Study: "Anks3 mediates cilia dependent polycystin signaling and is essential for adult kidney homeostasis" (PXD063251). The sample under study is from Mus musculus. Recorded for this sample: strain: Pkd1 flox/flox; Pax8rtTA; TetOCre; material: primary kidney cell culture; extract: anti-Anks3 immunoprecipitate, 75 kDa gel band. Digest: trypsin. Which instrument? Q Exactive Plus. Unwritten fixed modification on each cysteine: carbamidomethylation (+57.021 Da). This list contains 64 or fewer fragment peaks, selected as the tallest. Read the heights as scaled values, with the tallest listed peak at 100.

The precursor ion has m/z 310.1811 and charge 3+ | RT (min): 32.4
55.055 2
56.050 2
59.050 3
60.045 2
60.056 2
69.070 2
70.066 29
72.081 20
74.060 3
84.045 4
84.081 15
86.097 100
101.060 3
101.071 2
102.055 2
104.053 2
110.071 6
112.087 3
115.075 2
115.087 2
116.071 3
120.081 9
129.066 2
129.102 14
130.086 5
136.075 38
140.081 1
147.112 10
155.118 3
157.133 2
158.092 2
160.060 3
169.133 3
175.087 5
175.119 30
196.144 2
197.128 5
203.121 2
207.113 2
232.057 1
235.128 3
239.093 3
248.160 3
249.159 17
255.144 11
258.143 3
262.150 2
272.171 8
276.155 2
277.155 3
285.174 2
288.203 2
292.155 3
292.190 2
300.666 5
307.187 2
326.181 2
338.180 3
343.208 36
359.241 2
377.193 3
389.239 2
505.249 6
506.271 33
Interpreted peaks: no ion series assigned
Rank 1: unassigned
Measured neutral mass: 927.521 Da